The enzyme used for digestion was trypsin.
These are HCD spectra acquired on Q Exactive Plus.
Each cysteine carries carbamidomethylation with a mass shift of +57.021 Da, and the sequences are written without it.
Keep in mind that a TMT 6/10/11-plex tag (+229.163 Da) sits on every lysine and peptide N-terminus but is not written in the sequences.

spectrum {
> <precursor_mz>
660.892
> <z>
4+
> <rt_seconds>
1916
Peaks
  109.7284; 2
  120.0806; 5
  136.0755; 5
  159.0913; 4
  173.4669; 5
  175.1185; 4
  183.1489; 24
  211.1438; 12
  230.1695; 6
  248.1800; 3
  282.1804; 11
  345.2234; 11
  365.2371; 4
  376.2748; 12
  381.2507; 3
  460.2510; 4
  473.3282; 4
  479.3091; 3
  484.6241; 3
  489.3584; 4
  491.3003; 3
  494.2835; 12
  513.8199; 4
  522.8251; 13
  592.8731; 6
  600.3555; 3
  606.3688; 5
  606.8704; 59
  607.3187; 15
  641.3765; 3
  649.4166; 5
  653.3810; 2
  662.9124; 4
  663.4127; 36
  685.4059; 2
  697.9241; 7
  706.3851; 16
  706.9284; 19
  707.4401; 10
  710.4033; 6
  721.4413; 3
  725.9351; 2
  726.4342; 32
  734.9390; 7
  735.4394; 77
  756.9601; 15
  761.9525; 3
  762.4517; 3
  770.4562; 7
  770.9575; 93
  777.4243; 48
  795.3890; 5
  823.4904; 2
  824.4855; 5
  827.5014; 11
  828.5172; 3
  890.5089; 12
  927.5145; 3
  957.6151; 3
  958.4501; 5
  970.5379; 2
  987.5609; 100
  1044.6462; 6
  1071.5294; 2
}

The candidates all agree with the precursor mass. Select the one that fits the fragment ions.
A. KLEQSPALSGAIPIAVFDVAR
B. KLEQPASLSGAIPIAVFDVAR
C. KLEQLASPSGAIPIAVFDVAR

A - KLEQSPALSGAIPIAVFDVAR. Matched b and y fragment ions: 19 for A, 17 for B and 16 for C.

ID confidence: 99%
Peaks accounted for: 120.0806: immonium F, 175.1185: y1, 183.1489: int IP-28, 211.1438: int IP, 230.1695: cleaved tag, 282.1804: int PAL, 345.2234: y3, 381.2507: int PIAV, 460.2510: y4, 479.3091: b4^2, 494.2835: y9^2, 513.8199: b5-18^2, 522.8251: b5^2, 606.8704: b7^2, 607.3187: y5, 663.4127: b8^2, 697.9241: b9-18^2, 706.3851: y6, 706.9284: b9^2, 726.4342: b10-18^2, 735.4394: b10^2, 761.9525: b11-18^2, 762.4517: b11-17^2, 770.9575: b11^2, 777.4243: y7, 827.5014: b12^2, 890.5089: y8, 957.6151: b4, 970.5379: y9-17, 987.5609: y9, 1044.6462: b5